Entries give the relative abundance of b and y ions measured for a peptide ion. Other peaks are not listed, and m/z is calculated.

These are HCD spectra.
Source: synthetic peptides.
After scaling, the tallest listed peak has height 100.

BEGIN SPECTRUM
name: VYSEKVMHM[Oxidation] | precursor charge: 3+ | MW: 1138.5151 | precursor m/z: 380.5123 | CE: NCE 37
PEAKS
166.053[100] y_1
303.112[91] y_2
434.153[48] y_3
439.199[7] y_7²⁺
533.221[25] y_4
607.309[17] b_5
661.316[25] y_5
790.359[8] y_6
877.391[11] y_7
END SPECTRUM

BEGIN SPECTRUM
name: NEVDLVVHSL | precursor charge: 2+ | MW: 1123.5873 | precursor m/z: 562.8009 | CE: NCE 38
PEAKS
110.071[64] imm(H)
132.102[13] y_1
219.134[10] y_2
244.093[87] b_2
343.161[21] b_3
356.193[100] y_3
455.261[30] y_4
458.188[3] b_4
554.330[16] y_5
667.414[10] y_6
782.441[16] y_7
881.509[8] y_8
END SPECTRUM

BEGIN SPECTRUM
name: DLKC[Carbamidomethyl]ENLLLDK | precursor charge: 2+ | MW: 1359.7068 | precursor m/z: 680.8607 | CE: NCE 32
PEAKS
147.113[31] y_1
229.118[8] b_2
262.140[61] y_2
357.213[5] b_3
375.224[38] y_3
380.668[3] b_6²⁺
437.210[3] b_7²⁺
488.308[23] y_4
493.752[2] b_8²⁺
502.758[2] y_8²⁺
566.805[89] y_9²⁺
601.392[7] y_5
623.347[38] y_10²⁺
646.286[7] b_5
715.435[13] y_6
760.329[7] b_6
844.477[25] y_7
873.413[14] b_7
986.498[19] b_8
1004.508[100] y_8
1099.582[7] b_9
1132.603[22] y_9
1214.609[6] b_10
END SPECTRUM